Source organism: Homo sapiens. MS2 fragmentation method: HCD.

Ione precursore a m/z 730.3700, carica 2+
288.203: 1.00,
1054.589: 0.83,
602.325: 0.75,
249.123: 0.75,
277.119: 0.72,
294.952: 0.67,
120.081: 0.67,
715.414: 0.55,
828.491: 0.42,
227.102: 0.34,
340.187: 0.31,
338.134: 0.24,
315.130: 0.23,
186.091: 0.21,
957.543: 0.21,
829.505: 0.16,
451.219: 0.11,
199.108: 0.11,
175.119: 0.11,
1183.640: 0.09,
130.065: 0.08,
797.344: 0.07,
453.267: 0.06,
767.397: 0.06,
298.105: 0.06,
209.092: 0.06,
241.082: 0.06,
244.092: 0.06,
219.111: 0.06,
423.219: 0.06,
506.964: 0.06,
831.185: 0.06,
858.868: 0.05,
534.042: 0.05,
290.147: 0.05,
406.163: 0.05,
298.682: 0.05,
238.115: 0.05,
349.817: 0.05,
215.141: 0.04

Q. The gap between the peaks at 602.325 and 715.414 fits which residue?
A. The difference is 113.089, which corresponds to leucine or isoleucine (L/I), residue mass 113.084.

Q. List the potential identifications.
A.
- FEEPELLAQDIR	0.90

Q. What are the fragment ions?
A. 120.081 imm. F; 175.119 y1; 199.108 int. EP-CO; 209.092 int. EP-H2O; 227.102 int. EP; 244.092 int. QD; 249.123 a2; 277.119 b2; 288.203 y2; 315.130 int. AQD; 340.187 int. PEL; 406.163 b3; 453.267 int. PELL; 602.325 y5; 715.414 y6; 828.491 y7; 957.543 y8; 1054.589 y9; 1183.640 y10

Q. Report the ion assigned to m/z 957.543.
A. The signal at m/z 957.543 corresponds to y8, namely the last 8 residues (ELLAQDIR), charge 1+.